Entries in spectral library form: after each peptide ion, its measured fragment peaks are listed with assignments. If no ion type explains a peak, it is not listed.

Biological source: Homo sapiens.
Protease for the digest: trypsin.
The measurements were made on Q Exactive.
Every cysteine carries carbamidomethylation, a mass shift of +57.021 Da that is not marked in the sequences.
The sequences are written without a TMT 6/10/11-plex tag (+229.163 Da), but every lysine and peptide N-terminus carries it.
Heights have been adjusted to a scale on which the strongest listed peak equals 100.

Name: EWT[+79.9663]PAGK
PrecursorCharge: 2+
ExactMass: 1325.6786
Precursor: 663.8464
peak_mz: [159.092, 230.170, 331.217, 359.212, 376.275, 433.297, 504.334, 517.297, 545.291, 583.378, 601.386, 614.857, 628.328, 684.424, 870.503]
i: [4.1, 83.3, 26.5, 64.4, 13.8, 28.6, 13.6, 12.6, 19.0, 3.8, 100.0, 23.1, 77.2, 12.4, 9.2]
ann: ["imm(W)", "cleaved tag", "a1", "b1", "y1", "y2", "y3", "a2", "b2", "y4-18", "y4", "prec-98^2+", "b3-98", "y5-98", "y6-98"]
Confidence in the match: very high

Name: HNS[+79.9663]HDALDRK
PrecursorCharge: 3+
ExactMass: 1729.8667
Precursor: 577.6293
peak_mz: [110.071, 112.086, 230.170, 266.691, 339.234, 367.228, 376.275, 401.692, 416.265, 481.272, 515.351, 532.378, 544.968, 545.303, 630.376, 802.379]
i: [25.6, 5.7, 100.0, 11.5, 9.4, 15.4, 14.9, 14.0, 21.6, 9.7, 9.4, 7.3, 11.3, 19.0, 13.1, 9.0]
ann: ["imm(H)", "imm(R-17)", "cleaved tag", "y2^2+", "a1", "b1", "y1", "b5-98^2+", "y5^2+", "b2", "y2-17", "y2", "prec-98^3+", "prec-98^3+ isotope", "y3-17", "b5-98"]
Confidence in the match: very high

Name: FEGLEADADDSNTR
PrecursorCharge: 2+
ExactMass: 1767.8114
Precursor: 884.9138
peak_mz: [112.086, 120.081, 158.092, 175.119, 230.170, 259.140, 276.166, 349.242, 377.238, 477.241, 478.286, 506.281, 563.299, 592.266, 648.391, 676.386, 778.330, 805.429, 991.493]
i: [8.0, 8.8, 14.6, 43.1, 100.0, 10.9, 10.1, 18.2, 18.0, 48.5, 11.0, 14.9, 24.8, 26.9, 7.7, 15.4, 23.3, 12.4, 10.3]
ann: ["imm(R-17)", "imm(F)", "y1-17", "y1", "cleaved tag", "y2-17", "y2", "a1", "b1", "y4", "a2", "b2", "b3", "y5", "a4", "b4", "y7", "b5", "b7"]
Confidence in the match: very high

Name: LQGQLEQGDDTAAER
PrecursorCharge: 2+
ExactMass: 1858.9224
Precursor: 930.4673
peak_mz: [158.092, 173.091, 175.118, 186.087, 201.086, 230.170, 314.145, 315.259, 343.253, 358.171, 375.198, 471.312, 528.334, 547.282, 628.397, 656.391, 662.309, 741.482, 769.473, 898.514]
i: [6.6, 6.1, 41.3, 5.6, 6.7, 100.0, 5.6, 22.3, 27.3, 6.5, 6.1, 18.1, 7.2, 40.9, 10.6, 23.7, 17.9, 6.1, 10.1, 10.2]
ann: ["y1-17", "TA internal", "y1", "QG internal", "AE internal", "cleaved tag", "QGQ internal", "a1", "b1", "y3-17", "y3", "b2", "b3", "y5", "a4", "b4", "y6", "a5", "b5", "b6"]
Confidence in the match: very high

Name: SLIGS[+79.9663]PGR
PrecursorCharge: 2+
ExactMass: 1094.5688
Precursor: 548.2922
peak_mz: [158.092, 175.119, 230.170, 312.166, 317.201, 329.192, 402.291, 430.285, 499.303, 543.369, 600.391, 669.412]
i: [16.4, 41.1, 100.0, 15.3, 37.6, 55.5, 16.4, 59.3, 87.5, 40.9, 14.9, 22.6]
ann: ["y1-17", "y1", "cleaved tag", "y3-17", "b1", "y3", "a2", "b2", "prec-98^2+", "b3", "b4", "b5-98"]
Confidence in the match: very high